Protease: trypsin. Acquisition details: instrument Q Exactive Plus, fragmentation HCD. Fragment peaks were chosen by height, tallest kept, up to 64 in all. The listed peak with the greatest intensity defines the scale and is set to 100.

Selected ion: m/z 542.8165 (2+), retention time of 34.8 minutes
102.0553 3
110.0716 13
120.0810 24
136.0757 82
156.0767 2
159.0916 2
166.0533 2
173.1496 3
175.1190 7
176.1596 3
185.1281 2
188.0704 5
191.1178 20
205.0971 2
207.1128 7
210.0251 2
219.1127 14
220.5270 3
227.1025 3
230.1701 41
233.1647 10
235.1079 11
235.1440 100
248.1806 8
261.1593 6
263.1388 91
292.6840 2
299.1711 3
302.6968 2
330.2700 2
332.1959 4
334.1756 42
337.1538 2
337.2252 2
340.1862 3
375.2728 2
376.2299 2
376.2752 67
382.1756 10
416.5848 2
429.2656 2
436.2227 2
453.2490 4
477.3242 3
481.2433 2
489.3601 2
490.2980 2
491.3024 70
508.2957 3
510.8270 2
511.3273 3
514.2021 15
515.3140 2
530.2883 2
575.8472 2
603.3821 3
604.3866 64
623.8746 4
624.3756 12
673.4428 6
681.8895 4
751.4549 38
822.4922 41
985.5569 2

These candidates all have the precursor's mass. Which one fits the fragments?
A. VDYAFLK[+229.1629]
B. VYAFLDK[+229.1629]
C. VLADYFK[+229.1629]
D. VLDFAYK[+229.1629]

Choose B, VYAFLDK[+229.1629].

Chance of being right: 99%
Marked peaks: 120.0810 is imm(F), 136.0757 is imm(Y), 191.1178 is internal AF-CO, 207.1128 is internal YA-CO, 219.1127 is internal AF, 230.1701 is cleaved tag, 233.1647 is internal FL-CO, 235.1079 is internal YA, 235.1440 is a2, 261.1593 is internal FL, 263.1388 is b2, 332.1959 is internal AFL, 334.1756 is b3, 376.2299 is y4^2+, 376.2752 is y1, 382.1756 is internal YAF, 453.2490 is a4, 481.2433 is b4, 491.3024 is y2, 604.3866 is y3, 751.4549 is y4, 822.4922 is y5, 985.5569 is y6